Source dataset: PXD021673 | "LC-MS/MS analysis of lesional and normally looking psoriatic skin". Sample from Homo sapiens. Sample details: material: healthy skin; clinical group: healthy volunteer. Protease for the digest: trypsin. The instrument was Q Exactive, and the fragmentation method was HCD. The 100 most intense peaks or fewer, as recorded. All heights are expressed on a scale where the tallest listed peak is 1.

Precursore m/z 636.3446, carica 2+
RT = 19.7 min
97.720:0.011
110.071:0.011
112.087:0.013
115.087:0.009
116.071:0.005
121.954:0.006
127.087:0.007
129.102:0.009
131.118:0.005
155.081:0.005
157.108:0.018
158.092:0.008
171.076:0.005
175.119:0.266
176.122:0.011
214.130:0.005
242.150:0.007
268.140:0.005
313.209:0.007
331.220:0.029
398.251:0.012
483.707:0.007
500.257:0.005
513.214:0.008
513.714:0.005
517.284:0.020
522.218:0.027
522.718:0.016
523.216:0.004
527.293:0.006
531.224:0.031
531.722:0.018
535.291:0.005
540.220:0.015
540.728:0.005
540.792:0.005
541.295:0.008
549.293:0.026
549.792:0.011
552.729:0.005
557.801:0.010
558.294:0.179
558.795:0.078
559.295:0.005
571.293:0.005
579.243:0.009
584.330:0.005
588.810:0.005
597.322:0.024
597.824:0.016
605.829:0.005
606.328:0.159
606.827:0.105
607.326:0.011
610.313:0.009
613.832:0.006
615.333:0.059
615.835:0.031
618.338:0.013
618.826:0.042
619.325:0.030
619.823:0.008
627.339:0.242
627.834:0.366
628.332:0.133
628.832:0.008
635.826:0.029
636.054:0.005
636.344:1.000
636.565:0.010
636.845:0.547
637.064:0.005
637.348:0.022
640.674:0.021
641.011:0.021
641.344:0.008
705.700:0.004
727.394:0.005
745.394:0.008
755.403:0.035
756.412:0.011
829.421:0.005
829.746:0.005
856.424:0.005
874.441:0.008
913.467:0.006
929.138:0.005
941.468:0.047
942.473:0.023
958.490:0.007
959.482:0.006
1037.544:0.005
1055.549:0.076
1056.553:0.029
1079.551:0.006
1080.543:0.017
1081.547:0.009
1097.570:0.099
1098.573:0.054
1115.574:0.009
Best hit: LQREVEGERR (99%)
Mods: none
Chemical formula: C51H90N20O18
Error: +0.4 ppm
Share of listed intensity explained: 70%
Backbone bonds with an ion: 6 of 9
Residues whose order the peaks leave open: L1-Q2, V5-E6, G7-E8
Annotated peaks:
175.12  y1
331.22  y2
517.28  y4
745.39  y6
874.44  y7
242.15  b2
398.25  b3
527.29  b4
755.40  b6
941.47  b8
1097.57  b9
549.29  b9^2
157.11  y1-H2O
158.09  y1-NH3
313.21  y2-H2O
500.26  y4-NH3
856.42  y7-H2O
571.29  y9-NH3^2
1079.55  b9-H2O
1080.54  b9-NH3
913.47  a8
627.34  prec-H2O^2
627.83  prec-NH3^2
636.34  prec^2
112.09  imm. R-NH3
176.12  y1+i
549.79  b9^2+i
628.33  prec-NH3^2+i
628.83  prec-NH3^2+2i
636.85  prec^2+i
637.35  prec^2+2i
756.41  b6+i
942.47  b8+i
1081.55  b9-NH3+i
1098.57  b9+i